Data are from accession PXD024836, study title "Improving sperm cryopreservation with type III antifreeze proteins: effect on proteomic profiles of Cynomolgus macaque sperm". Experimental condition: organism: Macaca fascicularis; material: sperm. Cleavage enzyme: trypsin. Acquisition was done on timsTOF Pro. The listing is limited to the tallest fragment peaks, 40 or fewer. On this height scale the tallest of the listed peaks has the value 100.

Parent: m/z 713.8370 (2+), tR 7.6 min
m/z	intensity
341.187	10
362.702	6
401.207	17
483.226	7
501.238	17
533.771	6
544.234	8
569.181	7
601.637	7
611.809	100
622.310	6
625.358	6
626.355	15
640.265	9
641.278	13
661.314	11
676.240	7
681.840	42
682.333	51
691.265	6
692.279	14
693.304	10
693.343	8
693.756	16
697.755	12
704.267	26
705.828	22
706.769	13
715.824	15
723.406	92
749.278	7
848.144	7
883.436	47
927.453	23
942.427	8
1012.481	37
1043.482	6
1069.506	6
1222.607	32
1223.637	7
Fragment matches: 401.207 y3; 544.234 b5; 611.809 y10^2; 626.355 y5; 640.265 b6-CH4SO; 681.840 p-CH4SO^2; 704.267 b6; 723.406 y6; 883.436 y7; 1012.481 y8; 1222.607 y10
Matches:
#1 GM(+15.99)PLEC(+57.02)PPKPER | confident
Precursor error: -10.5 ppm | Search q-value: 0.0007 | Measured neutral mass: 1425.659 Da